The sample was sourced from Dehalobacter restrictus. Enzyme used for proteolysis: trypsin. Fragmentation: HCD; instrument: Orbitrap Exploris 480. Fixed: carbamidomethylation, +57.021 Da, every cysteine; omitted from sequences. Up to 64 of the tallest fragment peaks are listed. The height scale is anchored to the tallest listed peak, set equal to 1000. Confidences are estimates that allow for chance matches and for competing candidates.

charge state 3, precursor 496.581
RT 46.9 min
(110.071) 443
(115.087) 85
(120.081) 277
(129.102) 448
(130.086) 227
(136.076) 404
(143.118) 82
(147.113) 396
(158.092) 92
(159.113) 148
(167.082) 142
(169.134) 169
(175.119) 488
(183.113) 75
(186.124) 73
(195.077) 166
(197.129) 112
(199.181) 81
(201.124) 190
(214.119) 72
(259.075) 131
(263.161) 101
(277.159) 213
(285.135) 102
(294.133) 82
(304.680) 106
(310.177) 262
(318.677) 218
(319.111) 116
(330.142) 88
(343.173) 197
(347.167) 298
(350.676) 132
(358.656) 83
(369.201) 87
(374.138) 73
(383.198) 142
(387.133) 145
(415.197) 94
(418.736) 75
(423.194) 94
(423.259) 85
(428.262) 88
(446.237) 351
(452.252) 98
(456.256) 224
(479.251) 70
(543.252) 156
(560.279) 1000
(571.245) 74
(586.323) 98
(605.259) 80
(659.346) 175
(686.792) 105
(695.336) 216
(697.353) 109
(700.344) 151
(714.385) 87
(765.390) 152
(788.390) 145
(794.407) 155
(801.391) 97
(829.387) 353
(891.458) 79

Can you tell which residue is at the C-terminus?
Arginine, R.

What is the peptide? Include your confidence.
GERIPM(+15.99)EVNVGDR
Estimated confidence: firm

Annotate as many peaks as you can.
y1 = 175.119, y3 = 347.167, y4 = 446.237, y5 = 560.279, y6 = 659.346, y7 = 788.390, b3 = 343.173, b4 = 456.256, b5 2+ = 277.159, b6 = 700.344, b6 2+ = 350.676, b7 = 829.387, b7 2+ = 415.197, y1-NH3 = 158.092, y3-NH3 = 330.142, y5-NH3 = 543.252, b7-CH4SO = 765.390, a4 = 428.262, a7 = 801.391, internal PM(+15.99)E = 374.138

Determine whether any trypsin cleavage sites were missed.
1; cleavage was missed after R3.